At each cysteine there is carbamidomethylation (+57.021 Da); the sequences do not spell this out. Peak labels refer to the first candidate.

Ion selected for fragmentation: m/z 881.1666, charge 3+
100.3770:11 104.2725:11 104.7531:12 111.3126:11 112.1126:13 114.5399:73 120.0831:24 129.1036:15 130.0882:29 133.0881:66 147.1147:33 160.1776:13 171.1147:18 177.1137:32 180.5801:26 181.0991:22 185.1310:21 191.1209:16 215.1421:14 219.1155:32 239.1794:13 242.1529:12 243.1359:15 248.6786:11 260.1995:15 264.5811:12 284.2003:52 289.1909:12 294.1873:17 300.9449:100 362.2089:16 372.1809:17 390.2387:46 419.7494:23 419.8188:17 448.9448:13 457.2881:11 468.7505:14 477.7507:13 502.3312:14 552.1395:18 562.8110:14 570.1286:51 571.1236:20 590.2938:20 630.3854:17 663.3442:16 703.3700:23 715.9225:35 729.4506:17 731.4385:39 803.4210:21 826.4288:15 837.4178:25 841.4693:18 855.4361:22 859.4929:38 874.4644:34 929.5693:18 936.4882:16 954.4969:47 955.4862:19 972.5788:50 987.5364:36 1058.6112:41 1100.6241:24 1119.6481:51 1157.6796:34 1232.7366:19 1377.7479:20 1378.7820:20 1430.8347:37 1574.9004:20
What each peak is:
1119.65 y10
972.58 y9
954.50 b10
390.24 y4
731.44 y7
859.49 y8
1430.83 y13
715.92 y13(2+)
147.11 y1
130.09 y1-17
837.42 b9-18
120.08 imm F
855.44 b9
1574.90 y15
1232.74 y11
936.49 b10-18
362.21 TLF internal
129.10 y1-18
289.19 y3
Peptide candidates:
  IPANSAVDSVIGSPTLFLQELVTAAK, probability 90%
Molecular formula: C119H197N29O38 | Monoisotopic mass: 2640.4374 Da | Cleavages seen: 12 of 25 | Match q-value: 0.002 | Protein match: Triosephosphate isomerase (tpiA, A0A2R7ZY68) | Species: Carnobacterium divergens

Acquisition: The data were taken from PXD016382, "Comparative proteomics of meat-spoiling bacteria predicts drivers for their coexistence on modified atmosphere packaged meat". Recorded for this sample: material: bacterial cells; medium: meat simulation medium; time: exponential growth phase. Proteolysis: trypsin. Instrument: Q Exactive HF-X (fragmentation by HCD).